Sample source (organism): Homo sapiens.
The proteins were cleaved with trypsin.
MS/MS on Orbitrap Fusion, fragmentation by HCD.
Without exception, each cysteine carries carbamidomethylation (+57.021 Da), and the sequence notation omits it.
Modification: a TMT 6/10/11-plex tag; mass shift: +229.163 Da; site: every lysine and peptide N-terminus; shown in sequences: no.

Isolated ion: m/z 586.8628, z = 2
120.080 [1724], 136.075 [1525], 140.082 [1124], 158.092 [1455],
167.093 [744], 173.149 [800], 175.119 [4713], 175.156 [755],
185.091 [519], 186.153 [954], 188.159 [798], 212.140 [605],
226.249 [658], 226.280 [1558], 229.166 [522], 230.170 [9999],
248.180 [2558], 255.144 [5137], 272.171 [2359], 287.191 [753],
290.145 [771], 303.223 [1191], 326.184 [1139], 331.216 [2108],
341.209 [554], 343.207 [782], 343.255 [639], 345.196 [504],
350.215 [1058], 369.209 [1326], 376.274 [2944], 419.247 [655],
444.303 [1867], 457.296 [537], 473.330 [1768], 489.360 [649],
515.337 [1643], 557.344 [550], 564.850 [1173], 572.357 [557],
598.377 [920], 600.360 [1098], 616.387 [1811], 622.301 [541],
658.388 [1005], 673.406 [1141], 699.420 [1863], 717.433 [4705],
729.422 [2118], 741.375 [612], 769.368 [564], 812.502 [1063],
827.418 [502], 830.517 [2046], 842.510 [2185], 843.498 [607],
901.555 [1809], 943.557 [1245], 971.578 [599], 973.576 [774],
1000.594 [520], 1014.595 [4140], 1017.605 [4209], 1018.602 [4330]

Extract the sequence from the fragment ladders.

Precursor m/z = 586.8628, charge = 2+, neutral mass = 1171.711 Da.

From the C-terminus, the y series, with water plus one proton (19.018) as its origin:
y1 175.119: +156.101 = R
y2 272.171: +97.052 = P
y3 343.207: +71.036 = A
y5 557.344: +214.137 = a gap that may be L/I + T (this step gives no order)
y6 658.388: +101.044 = T
y7 729.422: +71.034 = A
y8 842.510: +113.088 = L/I
Delta (MH+ - last y): 330.21 = T with the terminal +229.16

With a proton (1.007) as the starting point, the b ladder from the N-terminus reads:
b1 331.216: +330.209 = T with the terminal +229.16
b2 444.303: +113.087 = L/I
b3 515.337: +71.034 = A
b4 616.387: +101.050 = T
b5 717.433: +101.046 = T
b6 830.517: +113.084 = L/I
b7 901.555: +71.038 = A
From the final b ion to the whole peptide (MH+ minus water): 253.15 = a gap that may be P + R (this step gives no order)

The peptide matched here is TLATTLAPR; its mass is calculated as 1171.713 Da. These steps cannot tell L from I.

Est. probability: 0.99
Fragment matches:
intact tag: 230.170
y2-NH3: 255.144
y1: 175.119
b5: 717.433
y2: 272.171
y8: 842.510
y7: 729.422
b1: 331.216
b6: 830.517
b2: 444.303
b5-H2O: 699.420
b4: 616.387
b7: 901.555
b3: 515.337
y1-NH3: 158.092
a1: 303.223
y3-NH3: 326.184
b6-H2O: 812.502
y6: 658.388
b4-H2O: 598.377
y3: 343.207
y5: 557.344